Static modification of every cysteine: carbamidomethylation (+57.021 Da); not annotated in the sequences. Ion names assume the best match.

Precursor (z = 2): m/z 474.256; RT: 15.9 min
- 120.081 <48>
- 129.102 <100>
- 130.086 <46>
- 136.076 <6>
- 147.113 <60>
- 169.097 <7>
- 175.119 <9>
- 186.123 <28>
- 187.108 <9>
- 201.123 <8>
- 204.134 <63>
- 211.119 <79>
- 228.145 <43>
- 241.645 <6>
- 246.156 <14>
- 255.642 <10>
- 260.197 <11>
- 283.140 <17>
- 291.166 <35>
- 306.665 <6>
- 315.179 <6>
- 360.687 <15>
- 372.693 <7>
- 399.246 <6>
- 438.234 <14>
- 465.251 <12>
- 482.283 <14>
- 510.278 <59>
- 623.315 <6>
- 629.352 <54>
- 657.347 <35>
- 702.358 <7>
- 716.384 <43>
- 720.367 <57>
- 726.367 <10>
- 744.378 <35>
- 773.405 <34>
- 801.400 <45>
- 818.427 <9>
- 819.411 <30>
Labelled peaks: 147.113 [y1] | 204.134 [y2] | 291.166 [y3] | 438.234 [y4] | 623.315 [y6] | 720.367 [y7] | 360.687 [y7^2] | 228.145 [b2] | 510.278 [b5] | 255.642 [b5^2] | 657.347 [b6] | 744.378 [b7] | 372.693 [b7^2] | 801.400 [b8] | 129.102 [y1-H2O] | 130.086 [y1-NH3] | 186.123 [y2-H2O] | 187.108 [y2-NH3] | 702.358 [y7-H2O] | 211.119 [b2-NH3] | 726.367 [b7-H2O] | 482.283 [a5] | 629.352 [a6] | 716.384 [a7] | 773.405 [a8] | 465.251 [p-H2O^2] | 283.140 [internal PGQ] | 120.081 [F immonium]
Putative peptide: ARPGQFSGK, 0.99
Backbone bonds with an ion: 6 of 8
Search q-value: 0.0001
Species: Bos taurus
Residues whose order the peaks leave open: A1-R2, G4-Q5

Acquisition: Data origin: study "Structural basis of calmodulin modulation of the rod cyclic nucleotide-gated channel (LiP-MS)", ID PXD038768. Sampled organism(s): Bos taurus. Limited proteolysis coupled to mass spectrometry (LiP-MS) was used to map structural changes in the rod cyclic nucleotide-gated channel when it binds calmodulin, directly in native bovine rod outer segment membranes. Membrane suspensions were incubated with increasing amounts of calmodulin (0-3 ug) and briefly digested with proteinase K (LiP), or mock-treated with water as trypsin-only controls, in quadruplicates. Recorded for this sample: material: rod outer segment membranes. Proteins were proteolysed with trypsin. The spectra come from Orbitrap Exploris 480, and fragmentation was by HCD.